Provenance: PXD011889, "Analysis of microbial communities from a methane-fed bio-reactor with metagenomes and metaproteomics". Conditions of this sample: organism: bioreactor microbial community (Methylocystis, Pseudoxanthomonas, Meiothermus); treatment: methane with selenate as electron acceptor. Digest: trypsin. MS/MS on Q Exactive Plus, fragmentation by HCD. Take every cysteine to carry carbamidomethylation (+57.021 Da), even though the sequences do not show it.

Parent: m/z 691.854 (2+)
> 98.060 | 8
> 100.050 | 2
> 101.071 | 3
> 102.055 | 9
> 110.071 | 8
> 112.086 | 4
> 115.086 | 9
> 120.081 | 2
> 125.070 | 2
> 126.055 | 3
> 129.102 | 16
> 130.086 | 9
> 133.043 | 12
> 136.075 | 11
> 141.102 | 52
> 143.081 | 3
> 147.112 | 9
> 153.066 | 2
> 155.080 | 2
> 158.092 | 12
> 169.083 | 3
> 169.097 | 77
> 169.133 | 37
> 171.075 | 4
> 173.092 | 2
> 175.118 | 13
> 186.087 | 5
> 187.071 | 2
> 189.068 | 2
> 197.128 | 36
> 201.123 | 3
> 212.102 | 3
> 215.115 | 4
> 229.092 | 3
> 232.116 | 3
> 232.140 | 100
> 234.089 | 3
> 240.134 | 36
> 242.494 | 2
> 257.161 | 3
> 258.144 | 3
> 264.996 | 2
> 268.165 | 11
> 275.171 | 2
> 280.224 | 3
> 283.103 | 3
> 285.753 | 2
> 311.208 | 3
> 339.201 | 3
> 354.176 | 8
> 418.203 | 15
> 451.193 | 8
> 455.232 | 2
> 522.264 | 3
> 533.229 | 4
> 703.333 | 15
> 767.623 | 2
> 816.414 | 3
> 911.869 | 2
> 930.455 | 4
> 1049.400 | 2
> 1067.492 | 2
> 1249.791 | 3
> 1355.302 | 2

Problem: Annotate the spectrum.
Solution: y1 (175.118), y2 (232.140), y4 (418.203), y7 (703.333), y8 (816.414), y9 (930.455), b2 (197.128), b3 (268.165), b4 (339.201), y1-NH3 (158.092), y2-NH3 (215.115), a2 (169.133), a4 (311.208), internal AA-CO (115.086), internal PA-CO (141.102), internal AA (143.081), internal PA (169.097), internal AN (186.087), internal AD (187.071), internal NN (229.092), internal PAA (240.134), internal PAAN (354.176), immonium E (102.055), immonium R-NH3 (112.086)

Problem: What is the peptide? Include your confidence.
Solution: VPAANNIEVGADGR
Reliability: very high, 99%

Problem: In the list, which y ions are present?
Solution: y1, y2, y4, y7, y8 and y9.

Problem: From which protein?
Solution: Formate--tetrahydrofolate ligase (fhs, A0A9W6GXH9, Methylocystis echinoides), residues 604 to 617.

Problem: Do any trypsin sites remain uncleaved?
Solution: Zero missed sites.

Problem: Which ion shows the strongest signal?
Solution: Peak m/z 232.140 -> y2: the last 2 residues (GR), charge 1+.